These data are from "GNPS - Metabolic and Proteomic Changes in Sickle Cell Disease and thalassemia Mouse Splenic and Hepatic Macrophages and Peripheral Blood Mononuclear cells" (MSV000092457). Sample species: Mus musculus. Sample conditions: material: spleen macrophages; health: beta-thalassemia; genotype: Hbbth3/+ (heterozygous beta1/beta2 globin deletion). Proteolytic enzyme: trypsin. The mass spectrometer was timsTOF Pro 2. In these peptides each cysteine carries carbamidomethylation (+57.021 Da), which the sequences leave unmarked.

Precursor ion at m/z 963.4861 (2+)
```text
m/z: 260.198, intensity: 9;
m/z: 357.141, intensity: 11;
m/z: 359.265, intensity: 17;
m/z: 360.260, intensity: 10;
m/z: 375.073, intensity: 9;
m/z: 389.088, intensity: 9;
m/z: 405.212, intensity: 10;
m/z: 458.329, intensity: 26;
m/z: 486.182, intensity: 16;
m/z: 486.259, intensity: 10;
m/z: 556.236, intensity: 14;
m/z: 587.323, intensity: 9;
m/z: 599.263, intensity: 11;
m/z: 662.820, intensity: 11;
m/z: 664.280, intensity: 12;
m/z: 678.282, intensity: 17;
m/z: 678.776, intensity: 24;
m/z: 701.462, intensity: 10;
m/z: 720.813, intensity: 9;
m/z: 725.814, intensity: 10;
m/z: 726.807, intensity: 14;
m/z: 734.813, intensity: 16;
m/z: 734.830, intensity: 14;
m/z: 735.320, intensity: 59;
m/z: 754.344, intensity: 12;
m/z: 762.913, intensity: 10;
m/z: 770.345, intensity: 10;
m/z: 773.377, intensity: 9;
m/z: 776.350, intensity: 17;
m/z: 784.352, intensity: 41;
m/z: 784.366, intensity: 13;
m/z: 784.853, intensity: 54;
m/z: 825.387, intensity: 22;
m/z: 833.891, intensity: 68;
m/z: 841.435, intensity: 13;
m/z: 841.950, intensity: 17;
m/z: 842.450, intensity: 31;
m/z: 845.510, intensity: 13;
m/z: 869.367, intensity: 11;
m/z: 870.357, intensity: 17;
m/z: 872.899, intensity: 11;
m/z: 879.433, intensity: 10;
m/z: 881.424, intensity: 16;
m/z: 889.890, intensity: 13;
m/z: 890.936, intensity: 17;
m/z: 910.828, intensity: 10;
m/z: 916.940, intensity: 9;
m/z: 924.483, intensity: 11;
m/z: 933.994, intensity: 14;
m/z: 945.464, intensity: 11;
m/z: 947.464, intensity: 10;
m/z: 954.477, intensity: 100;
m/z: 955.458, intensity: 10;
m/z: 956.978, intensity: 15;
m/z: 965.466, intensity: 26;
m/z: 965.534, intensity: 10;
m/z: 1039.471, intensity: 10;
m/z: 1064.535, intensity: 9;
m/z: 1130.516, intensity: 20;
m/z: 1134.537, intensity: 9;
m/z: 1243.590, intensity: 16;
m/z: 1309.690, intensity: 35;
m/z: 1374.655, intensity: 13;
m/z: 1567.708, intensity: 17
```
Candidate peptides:
1. EDGTTLHDGYHELVVLK (confidence 0.99)
Theoretical neutral mass: 1924.9531 Da; Error: +2.4 ppm; Intensity explained: 43%; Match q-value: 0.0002; Species: Mus musculus; Precursor neutral mass: 1924.958 Da
Fragment annotation:
mz,ion
260.198,y2
359.265,y3
458.329,y4
1309.690,y11
841.435,y15^2
754.344,b7
869.367,b8
678.282,b12^2
734.813,b13^2
1567.708,b14
784.352,b14^2
833.891,b15^2
486.182,b5-18
599.263,b6-18
725.814,b13-18^2
881.424,b16-18^2
954.477,precursor-18^2
784.853,b14^2 13C